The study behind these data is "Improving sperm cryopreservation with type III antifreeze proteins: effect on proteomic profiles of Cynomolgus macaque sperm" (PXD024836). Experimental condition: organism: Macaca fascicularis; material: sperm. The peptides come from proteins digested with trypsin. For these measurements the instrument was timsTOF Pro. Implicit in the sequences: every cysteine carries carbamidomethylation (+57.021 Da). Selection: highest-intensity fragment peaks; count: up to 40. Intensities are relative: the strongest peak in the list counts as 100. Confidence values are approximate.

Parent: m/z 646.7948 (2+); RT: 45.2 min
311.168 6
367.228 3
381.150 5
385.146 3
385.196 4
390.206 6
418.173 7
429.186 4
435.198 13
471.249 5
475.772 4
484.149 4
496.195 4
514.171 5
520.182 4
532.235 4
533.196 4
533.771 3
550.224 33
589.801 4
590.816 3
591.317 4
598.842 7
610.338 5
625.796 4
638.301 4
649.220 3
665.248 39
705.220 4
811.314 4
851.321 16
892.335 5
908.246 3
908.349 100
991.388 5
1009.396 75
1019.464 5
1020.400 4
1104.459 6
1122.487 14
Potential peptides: {"GLITGWDDMER": "99%"}
Chemical formula: C55H85N15O19S
Precursor mass error: -9.0 ppm
Backbone bonds with an ion: 7 of 10
Measured neutral mass: 1291.575 Da
Order taken from the database: G1-L2, M9-R11
Peaks accounted for: 908.349 (y7); 1009.396 (y8); 665.248 (y5); 550.224 (y4); 851.321 (y6); 1122.487 (y9); 435.198 (y3); 418.173 (y3-NH3); 1104.459 (y9-H2O); 610.338 (b6-H2O); 991.388 (y8-H2O); 533.196 (y4-NH3); 496.195 (y8-H2O^2); 367.228 (b4-H2O)